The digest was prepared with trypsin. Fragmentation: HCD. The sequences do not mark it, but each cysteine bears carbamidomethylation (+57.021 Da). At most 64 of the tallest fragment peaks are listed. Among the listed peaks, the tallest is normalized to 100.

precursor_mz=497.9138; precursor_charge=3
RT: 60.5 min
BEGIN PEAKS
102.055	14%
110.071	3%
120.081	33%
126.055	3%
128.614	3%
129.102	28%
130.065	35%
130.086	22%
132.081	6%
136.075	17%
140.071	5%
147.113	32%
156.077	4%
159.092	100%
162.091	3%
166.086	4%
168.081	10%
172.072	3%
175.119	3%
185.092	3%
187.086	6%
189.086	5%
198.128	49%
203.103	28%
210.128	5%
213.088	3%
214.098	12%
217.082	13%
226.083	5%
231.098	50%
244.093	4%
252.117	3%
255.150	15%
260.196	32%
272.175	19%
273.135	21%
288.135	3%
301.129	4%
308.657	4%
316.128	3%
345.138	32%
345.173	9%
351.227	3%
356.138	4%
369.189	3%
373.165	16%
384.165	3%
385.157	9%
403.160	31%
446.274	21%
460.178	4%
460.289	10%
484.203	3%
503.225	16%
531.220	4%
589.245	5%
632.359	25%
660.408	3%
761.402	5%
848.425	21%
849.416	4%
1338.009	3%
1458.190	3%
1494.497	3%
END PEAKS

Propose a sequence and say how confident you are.
TENWLSEWWLK, 0.99

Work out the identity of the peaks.
102.055 immonium E | 129.102 y(1)-H2O | 130.086 y(1)-NH3 | 147.113 y(1) | 159.092 immonium W | 189.086 internal-SE-CO | 203.103 a(2) | 213.088 b(2)-H2O | 217.082 internal-SE | 226.083 internal-EN-H2O | 231.098 b(2) | 244.093 internal-EN | 260.196 y(2) | 273.135 internal-NW-CO | 288.135 internal-EW-CO | 301.129 internal-NW | 316.128 internal-EW | 345.138 b(3) | 345.173 internal-WW-CO | 373.165 internal-WW | 403.160 internal-SEW | 446.274 y(3) | 503.225 a(4) | 531.220 b(4) | 589.245 internal-SEWW | 632.359 y(4) | 761.402 y(5) | 848.425 y(6)

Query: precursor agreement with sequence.
Computed m/z 497.9137, giving +0.1 ppm error.

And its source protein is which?
Carnitine O-acetyltransferase (CRAT, P43155), residues 94 to 104.

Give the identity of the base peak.
The peak at m/z 159.092 is assigned to immonium W, which represents the immonium ion of tryptophan.